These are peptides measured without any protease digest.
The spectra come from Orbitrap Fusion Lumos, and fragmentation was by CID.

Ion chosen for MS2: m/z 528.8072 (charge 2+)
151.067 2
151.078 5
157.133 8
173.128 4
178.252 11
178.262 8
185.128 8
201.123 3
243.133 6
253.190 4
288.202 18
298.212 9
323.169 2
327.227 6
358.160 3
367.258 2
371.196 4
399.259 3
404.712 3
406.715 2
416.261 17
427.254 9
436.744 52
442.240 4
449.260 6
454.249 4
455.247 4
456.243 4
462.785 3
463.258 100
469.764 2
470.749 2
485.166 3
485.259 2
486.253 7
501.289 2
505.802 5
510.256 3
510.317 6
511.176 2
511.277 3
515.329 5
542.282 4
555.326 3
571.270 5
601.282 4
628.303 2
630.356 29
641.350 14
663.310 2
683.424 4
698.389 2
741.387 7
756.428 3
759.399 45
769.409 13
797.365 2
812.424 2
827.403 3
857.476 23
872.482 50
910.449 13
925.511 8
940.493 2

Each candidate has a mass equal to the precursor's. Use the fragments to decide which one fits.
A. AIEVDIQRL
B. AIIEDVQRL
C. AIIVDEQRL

B
A count of matched b and y ions gives 9 for A, 15 for B and 11 for C.

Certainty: very strong, 99%
Annotation:
- a2, 157.133
- b2, 185.128
- int IE, 243.133
- y2, 288.202
- b3, 298.212
- int IED, 358.160
- y6-H2O^2+, 371.196
- a4, 399.259
- y3, 416.261
- b4, 427.254
- y7^2+, 436.744
- b8-H2O^2+, 454.249
- b8^2+, 463.258
- y4, 515.329
- b5, 542.282
- y5, 630.356
- b6, 641.350
- y6-H2O, 741.387
- y6, 759.399
- b7, 769.409
- y7, 872.482
- b8, 925.511
Probably co-isolated: NVELDPEIQ, charge 2, m/z 528.76; its peaks: b4 456.243, y4 486.253, b5 571.270, y5 601.282, b7 797.365, b8 910.449